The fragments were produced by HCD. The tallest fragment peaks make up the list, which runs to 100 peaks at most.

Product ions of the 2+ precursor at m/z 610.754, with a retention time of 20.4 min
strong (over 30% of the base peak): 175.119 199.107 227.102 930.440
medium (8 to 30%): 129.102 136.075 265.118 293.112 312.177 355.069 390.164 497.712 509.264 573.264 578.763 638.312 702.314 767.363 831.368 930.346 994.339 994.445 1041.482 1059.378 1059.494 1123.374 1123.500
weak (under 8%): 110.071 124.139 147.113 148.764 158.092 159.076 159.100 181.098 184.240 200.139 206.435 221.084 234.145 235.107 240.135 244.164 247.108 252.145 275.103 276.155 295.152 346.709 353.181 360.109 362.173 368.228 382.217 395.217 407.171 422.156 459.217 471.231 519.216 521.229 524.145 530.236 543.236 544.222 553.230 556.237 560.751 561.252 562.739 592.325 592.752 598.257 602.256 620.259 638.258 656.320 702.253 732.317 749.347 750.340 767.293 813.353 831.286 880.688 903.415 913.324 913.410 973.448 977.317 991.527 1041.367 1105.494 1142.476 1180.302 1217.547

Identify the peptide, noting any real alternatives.
PEYEENM[Oxidation]HR
Reliability: 0.99

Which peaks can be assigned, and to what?
H immonium 110.071
Y immonium 136.075
y1-17 158.092
y1 175.119
a2 199.107
b2 227.102
y2-17 295.152
y2 312.177
a3 362.173
b3 390.164
y3-64 395.217
y6-18^2+ 407.171
int(EYE) 422.156
y3 459.217
y7^2+ 497.712
y4-64 509.264
b4 519.216
y8-18^2+ 553.230
y4-17 556.237
y4 573.264

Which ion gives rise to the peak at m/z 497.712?
Ion y7^2+ is the peak at m/z 497.712: the last 7 residues (YEENMHR), charge 2+.

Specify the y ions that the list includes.
y1, y2, y3, y4 and y7.

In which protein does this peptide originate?
Endoplasmic reticulum resident protein 27 (ERP27, Q96DN0), residues 173 to 181.

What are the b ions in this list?
b2, b3 and b4.